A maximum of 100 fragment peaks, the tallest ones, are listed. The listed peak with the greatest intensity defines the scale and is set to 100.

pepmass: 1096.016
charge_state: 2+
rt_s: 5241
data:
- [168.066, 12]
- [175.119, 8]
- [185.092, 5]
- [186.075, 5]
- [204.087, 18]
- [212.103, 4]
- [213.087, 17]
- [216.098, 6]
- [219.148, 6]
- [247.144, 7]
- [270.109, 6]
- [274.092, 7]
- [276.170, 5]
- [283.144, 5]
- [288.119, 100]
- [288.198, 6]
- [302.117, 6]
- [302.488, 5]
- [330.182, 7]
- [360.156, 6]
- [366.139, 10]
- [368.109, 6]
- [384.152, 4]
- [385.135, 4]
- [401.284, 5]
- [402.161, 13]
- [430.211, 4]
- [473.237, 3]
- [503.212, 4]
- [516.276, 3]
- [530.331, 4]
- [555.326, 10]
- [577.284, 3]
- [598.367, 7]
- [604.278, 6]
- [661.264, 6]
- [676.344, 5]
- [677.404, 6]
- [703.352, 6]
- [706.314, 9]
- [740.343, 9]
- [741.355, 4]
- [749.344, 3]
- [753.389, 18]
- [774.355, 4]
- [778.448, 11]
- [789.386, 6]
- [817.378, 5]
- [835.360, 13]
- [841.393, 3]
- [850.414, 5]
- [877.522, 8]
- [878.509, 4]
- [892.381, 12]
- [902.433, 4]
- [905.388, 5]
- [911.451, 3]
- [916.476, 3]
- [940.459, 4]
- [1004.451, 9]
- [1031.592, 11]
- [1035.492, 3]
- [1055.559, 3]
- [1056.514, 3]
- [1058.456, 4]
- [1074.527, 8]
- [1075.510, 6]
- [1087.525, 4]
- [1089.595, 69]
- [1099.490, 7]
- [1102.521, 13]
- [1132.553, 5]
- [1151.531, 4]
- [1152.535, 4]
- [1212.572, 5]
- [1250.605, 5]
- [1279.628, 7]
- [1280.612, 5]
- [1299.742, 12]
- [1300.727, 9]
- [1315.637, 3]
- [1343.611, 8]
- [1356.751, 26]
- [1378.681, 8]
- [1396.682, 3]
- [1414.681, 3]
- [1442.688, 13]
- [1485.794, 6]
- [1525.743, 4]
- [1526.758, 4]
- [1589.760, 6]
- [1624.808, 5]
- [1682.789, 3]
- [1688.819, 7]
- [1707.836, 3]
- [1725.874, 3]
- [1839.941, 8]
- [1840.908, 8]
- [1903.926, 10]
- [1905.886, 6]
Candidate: YFKPGM(+15.99)PFDLMVFVTNPDG
Estimated confidence: fair
Next best: YFKP(+15.99)GMPFDLMVFVTNPDG, speculative
Too few site-determining ions to place the modification firmly.
Protein match: Complement C3 (C3, P01024)
Precursor neutral mass: 2190.017 Da
Peak assignments under the best match:
270.109 y3-H2O
283.144 a2
288.119 y3
302.117 PGM(+15.99) internal
360.156 PFD internal
384.152 y4-H2O
385.135 y4-NH3
402.161 y4
430.211 KPGM(+15.99) internal
473.237 PFDL internal
503.212 y5
604.278 PFDLM internal
661.264 PGM(+15.99)PFD internal
676.344 b6-CH4SO
703.352 PFDLMV internal
740.343 b6
749.344 y7
1035.492 b9-CH4SO
1074.527 y10-H2O
1075.510 y10-NH3
1099.490 b9
1212.572 b10
1343.611 b11
1378.681 b12-CH4SO
1414.681 a12
1442.688 b12
1525.743 b13-CH4SO
1526.758 b13-CH4SO+i
1589.760 b13
1688.819 b14
1725.874 b15-CH4SO
1903.926 b16

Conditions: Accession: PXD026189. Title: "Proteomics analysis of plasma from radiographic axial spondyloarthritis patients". The biological material was derived from Homo sapiens. The sample: material: depleted plasma; time: baseline; treatment: none (pre-treatment); clinical group: axial spondyloarthritis, non-responder. The digesting enzyme was trypsin. The instrument was Q Exactive HF.